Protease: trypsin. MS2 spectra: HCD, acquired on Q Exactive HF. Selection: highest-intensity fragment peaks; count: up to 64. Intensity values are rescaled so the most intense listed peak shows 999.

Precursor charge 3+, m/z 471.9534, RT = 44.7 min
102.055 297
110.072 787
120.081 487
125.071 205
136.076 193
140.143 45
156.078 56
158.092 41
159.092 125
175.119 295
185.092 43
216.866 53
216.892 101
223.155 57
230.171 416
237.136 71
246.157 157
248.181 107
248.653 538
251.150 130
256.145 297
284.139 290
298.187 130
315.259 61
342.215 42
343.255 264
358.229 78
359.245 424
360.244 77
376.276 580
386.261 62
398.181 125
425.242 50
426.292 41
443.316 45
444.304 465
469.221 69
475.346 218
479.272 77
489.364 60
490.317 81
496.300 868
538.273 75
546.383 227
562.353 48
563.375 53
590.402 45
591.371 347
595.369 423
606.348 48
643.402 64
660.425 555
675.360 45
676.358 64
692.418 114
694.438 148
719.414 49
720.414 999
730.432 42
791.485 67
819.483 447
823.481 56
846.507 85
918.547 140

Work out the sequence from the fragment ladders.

For precursor m/z 471.9534 and charge 3+: neutral mass 1412.838 Da.

For the y series, read from the C-terminus and start from water plus a proton (19.018):
y1 175.119: +156.101 = R
y2 246.157: +71.038 = A
y3 359.245: +113.088 = L/I
y4 496.300: +137.055 = H
y5 595.369: +99.069 = V
y6 694.438: +99.069 = V
y7 823.481: +129.043 = E
Gap between the last y ion and the whole peptide (MH+): 590.36 = a stretch of undetermined residues

b series from the N-terminal end, starting value H+ (1.007):
b1 343.255: +342.248 = L/I with the terminal +229.16
b2 444.304: +101.049 = T
b3 591.371: +147.067 = F
b4 720.414: +129.043 = E
b5 819.483: +99.069 = V
b6 918.547: +99.064 = V

Match = (tmt)-LTFEVVHLAR, mass (calc.) = 1412.834 Da. Telling L from I takes more than these masses.

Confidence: very high
Fragment matches: 102.055 = imm(E), 110.072 = imm(H), 120.081 = imm(F), 158.092 = y1-NH3+, 175.119 = y1+, 223.155 = internal-HL-CO, 230.171 = cleaved tag, 237.136 = internal-VH, 246.157 = y2+, 248.653 = y4++, 251.150 = internal-HL, 298.187 = y5++, 315.259 = a1+, 342.215 = y3-NH3+, 343.255 = b1+, 359.245 = y3+, 426.292 = b2-H2O+, 444.304 = b2+, 479.272 = y4-NH3+, 496.300 = y4+, 563.375 = a3+, 591.371 = b3+, 595.369 = y5+, 692.418 = a4+, 694.438 = y6+, 720.414 = b4+, 791.485 = a5+, 819.483 = b5+, 823.481 = y7+, 918.547 = b6+